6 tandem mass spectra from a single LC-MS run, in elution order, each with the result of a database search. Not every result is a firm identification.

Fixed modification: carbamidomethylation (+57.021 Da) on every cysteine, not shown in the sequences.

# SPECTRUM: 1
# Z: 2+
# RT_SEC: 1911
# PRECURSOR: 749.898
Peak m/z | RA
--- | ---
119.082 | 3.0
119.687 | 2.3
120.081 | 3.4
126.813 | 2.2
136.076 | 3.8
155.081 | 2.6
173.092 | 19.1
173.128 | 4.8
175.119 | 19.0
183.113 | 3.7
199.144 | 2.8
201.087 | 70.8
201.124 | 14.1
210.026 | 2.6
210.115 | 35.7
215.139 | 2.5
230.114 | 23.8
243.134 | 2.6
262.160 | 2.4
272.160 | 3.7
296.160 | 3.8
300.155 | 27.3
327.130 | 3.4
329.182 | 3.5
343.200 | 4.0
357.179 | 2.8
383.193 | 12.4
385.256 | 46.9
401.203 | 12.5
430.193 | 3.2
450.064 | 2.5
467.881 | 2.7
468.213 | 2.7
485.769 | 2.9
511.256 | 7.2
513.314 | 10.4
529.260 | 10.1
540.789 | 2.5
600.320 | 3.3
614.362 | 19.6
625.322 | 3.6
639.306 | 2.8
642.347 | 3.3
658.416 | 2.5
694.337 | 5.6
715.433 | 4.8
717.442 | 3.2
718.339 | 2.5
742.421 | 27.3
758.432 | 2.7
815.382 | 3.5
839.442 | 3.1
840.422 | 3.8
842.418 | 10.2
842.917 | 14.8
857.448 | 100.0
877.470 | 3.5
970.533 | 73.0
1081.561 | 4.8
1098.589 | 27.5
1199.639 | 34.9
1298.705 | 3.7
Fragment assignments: 175.119 y1, 385.256 y3, 513.314 y4, 614.362 y5, 742.421 y6, 857.448 y7, 970.533 y8, 485.769 y8++, 1098.589 y9, 1199.639 y10, 600.320 y10++, 1298.705 y11, 201.087 b2, 300.155 b3, 401.203 b4, 529.260 b5, 642.347 b6, 839.442 y7-H2O, 840.422 y7-NH3, 1081.561 y9-NH3, 540.789 y9-H2O++, 383.193 b4-H2O, 511.256 b5-H2O, 625.322 b6-NH3, 173.092 a2, 272.160 a3, 173.128 internal VT-CO, 183.113 internal VT-H2O, 201.124 internal VT, 230.114 internal TQ, 329.182 internal VTQ, 343.200 internal TQL, 357.179 internal QLN[+0.9840]
Candidate peptides:
  AEVTQLN[+0.9840]QTQPIR: 0.99
Molecular formula: C63H107N19O23
Matched intensity: 81%
Cleavages seen: 10 of 12
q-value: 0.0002
Protein's organism: Synechocystis sp.

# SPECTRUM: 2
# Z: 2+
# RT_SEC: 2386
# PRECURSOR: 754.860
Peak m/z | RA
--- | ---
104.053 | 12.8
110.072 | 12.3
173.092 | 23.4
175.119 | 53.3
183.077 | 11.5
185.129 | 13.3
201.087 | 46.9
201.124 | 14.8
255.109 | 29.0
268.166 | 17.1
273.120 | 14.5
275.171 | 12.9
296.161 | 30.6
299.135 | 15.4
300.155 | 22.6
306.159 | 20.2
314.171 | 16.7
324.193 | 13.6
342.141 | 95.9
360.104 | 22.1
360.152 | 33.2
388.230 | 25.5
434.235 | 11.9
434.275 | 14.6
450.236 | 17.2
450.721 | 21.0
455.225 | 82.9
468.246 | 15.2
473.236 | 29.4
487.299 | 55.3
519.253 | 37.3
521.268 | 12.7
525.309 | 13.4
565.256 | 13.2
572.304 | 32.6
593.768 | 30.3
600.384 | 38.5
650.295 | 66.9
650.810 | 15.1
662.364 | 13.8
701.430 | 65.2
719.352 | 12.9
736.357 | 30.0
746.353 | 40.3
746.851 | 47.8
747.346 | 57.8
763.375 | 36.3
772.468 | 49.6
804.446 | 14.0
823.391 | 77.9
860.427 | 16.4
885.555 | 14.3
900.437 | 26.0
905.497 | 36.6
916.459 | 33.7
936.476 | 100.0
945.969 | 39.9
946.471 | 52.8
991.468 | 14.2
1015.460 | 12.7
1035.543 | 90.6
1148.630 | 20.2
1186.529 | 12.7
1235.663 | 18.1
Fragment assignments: 275.171 y3, 804.446 y8, 905.497 y9, 746.353 p-NH3++, 104.053 Imm-M, 746.851 p-NH3++ M+1
Candidate peptides:
  MN[+0.9840]DEITETVTVAGK: 0.50

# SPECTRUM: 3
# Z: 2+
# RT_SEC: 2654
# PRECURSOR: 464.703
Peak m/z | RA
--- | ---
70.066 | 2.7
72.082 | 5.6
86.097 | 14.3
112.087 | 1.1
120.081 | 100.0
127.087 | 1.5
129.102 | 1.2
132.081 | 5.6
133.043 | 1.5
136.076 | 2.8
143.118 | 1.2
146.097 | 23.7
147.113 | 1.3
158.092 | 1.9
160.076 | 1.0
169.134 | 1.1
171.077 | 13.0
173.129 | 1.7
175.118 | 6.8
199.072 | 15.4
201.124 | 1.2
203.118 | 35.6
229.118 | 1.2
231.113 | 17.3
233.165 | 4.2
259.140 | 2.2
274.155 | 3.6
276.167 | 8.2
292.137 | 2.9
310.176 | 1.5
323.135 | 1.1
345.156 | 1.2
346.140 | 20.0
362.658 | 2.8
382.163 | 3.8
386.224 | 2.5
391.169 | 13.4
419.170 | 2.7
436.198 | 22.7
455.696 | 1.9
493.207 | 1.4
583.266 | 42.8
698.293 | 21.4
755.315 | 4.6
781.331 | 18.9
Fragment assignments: 175.118 y1, 276.167 y2, 436.198 y3, 583.266 y4, 292.137 y4++, 698.293 y5, 755.315 y6, 231.113 b2, 346.140 b3, 493.207 b4, 158.092 y1-NH3, 259.140 y2-NH3, 419.170 y3-NH3, 146.097 a1, 203.118 a2, 455.696 p-H2O++, 112.087 Imm-R-NH3, 120.081 Imm-F, 133.043 Imm-C(cam)
Candidate peptides:
  [+26.0157]-FGDFCTR: 0.85
Matched intensity: 72%
Cleavages seen: 6 of 6
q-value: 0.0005
Protein's organism: Synechocystis sp.

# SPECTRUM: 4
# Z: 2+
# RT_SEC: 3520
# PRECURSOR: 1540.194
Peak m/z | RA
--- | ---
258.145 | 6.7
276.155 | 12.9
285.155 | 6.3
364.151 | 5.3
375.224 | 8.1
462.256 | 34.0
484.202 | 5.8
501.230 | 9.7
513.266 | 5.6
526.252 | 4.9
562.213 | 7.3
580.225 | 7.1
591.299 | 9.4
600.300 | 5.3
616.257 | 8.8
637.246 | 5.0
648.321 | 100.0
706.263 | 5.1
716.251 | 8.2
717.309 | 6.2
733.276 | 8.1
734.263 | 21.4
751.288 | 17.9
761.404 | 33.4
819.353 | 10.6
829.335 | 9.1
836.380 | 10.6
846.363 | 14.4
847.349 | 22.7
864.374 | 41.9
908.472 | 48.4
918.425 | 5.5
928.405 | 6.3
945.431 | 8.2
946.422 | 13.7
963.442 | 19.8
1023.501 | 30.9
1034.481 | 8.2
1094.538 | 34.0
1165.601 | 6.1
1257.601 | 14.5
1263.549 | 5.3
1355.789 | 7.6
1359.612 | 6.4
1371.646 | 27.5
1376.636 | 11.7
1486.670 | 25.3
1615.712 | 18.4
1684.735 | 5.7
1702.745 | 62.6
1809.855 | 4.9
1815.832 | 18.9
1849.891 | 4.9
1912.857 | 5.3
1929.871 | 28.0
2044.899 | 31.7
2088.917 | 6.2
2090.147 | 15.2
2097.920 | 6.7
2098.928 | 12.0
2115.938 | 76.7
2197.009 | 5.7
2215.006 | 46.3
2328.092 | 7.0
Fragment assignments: 276.155 y2, 375.224 y3, 462.256 y4, 591.299 y5, 648.321 y6, 761.404 y7, 908.472 y8, 1023.501 y9, 1094.538 y10, 1257.601 y11, 1371.646 y12, 1486.670 y13, 1615.712 y14, 1702.745 y15, 1815.832 y16, 1929.871 y17, 2044.899 y18, 2115.938 y19, 2215.006 y20, 2328.092 y21, 364.151 b3, 580.225 b5, 637.246 b6, 751.288 b7, 864.374 b8, 963.442 b9, 1034.481 b10, 1263.549 b12, 1376.636 b13, 258.145 y2-H2O, 1684.735 y15-H2O, 1912.857 y17-NH3, 2097.920 y19-H2O, 2197.009 y20-H2O, 562.213 b5-H2O, 733.276 b7-H2O, 734.263 b7-NH3, 846.363 b8-H2O, 847.349 b8-NH3, 945.431 b9-H2O, 946.422 b9-NH3, 1359.612 b13-NH3, 836.380 a8, 285.155 internal GNI, 2098.928 y19-H2O M+1
Candidate peptides:
  FTDSEGNIVADNLSEDNYADFIGESVEK isolated at M+1: 0.99
Molecular formula: C132H196N32O53
Matched intensity: 87%
Cleavages seen: 23 of 27
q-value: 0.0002
Protein's organism: Synechocystis sp.

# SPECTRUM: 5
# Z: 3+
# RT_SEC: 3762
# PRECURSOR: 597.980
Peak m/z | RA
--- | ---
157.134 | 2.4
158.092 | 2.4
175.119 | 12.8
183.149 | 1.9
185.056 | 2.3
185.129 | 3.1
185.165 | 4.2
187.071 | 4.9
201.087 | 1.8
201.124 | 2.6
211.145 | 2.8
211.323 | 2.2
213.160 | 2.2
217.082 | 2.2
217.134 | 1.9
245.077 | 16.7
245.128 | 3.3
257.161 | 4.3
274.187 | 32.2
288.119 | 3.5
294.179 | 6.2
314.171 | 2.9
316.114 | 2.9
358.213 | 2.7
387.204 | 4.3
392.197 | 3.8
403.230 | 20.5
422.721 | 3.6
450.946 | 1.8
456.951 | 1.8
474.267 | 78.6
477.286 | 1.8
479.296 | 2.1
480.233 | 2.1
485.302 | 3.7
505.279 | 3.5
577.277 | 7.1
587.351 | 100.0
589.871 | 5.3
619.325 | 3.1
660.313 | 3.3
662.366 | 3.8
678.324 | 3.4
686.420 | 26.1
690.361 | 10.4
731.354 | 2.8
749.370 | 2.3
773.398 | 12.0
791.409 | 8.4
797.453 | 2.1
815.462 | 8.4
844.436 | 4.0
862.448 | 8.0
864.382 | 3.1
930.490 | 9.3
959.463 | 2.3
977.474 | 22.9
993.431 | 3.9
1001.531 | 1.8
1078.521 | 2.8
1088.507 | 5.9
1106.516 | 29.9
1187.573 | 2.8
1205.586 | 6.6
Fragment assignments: 175.119 y1, 274.187 y2, 403.230 y3, 474.267 y4, 587.351 y5, 294.179 y5++, 686.420 y6, 815.462 y7, 930.490 y8, 1001.531 y9, 211.145 b2, 358.213 b3, 505.279 b4, 619.325 b6, 690.361 b7, 791.409 b8, 862.448 b9, 977.474 b10, 1106.516 b11, 1205.586 b12, 158.092 y1-NH3, 257.161 y2-NH3, 797.453 y7-H2O, 773.398 b8-H2O, 844.436 b9-H2O, 959.463 b10-H2O, 1088.507 b11-H2O, 1187.573 b12-H2O, 183.149 a2, 477.286 a4, 662.366 a7, 1078.521 a11, 157.134 internal LA-CO, 185.129 internal LA, 185.165 internal VL-CO, 187.071 internal AN[+0.9840], 201.087 internal AE, 213.160 internal VL, 217.082 internal N[+0.9840]E-CO, 217.134 internal PF-CO, 245.077 internal N[+0.9840]E, 245.128 internal PF, 288.119 internal TAN[+0.9840], 314.171 internal LAE, 316.114 internal AN[+0.9840]E, 392.197 internal PFF, 577.277 internal PFFGGA
Candidate peptides:
  LPFFGGATAN[+0.9840]EVLAEVR: 0.99
Molecular formula: C82H126N20O25
Matched intensity: 91%
Cleavages seen: 14 of 16
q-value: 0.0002
Protein's organism: Synechocystis sp.

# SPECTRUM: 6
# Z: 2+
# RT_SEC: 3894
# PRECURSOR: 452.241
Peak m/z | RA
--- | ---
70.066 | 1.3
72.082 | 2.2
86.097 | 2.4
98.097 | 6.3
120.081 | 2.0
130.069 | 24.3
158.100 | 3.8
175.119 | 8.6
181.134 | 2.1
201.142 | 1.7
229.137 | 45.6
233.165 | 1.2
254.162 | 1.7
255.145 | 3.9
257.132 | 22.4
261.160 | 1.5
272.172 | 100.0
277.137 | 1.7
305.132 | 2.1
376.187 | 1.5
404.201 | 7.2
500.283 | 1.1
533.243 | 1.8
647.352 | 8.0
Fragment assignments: 175.119 y1, 272.172 y2, 500.283 y4, 647.352 y5, 257.132 b2, 404.201 b3, 254.162 y2-H2O, 255.145 y2-NH3, 98.097 a1, 229.137 a2, 233.165 internal FL-CO, 261.160 internal FL, 376.187 internal FLD, 70.066 Imm-P, 72.082 Imm-V, 86.097 Imm-L/I, 120.081 Imm-F
Candidate peptides:
  [+26.0157]-VMFLDPR: 0.90
Matched intensity: 85%
Cleavages seen: 4 of 6
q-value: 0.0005
Protein's organism: Synechocystis sp.

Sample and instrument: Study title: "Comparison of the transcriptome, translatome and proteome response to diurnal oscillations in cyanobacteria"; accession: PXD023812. Biological source: Synechocystis sp. PCC 6803 substr. GT-I. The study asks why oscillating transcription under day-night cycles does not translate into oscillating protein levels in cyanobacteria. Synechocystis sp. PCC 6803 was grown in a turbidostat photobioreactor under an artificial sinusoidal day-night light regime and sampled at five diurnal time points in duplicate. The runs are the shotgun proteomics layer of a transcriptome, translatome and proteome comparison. Recorded for this sample: strain: PCC 6803 substrain GT-I; material: cells; medium: BG-11; setting: turbidostat photobioreactor, artificial day-night light regime, 7% CO2. Proteolysis: trypsin. Spectra were recorded on Q Exactive HF using HCD fragmentation.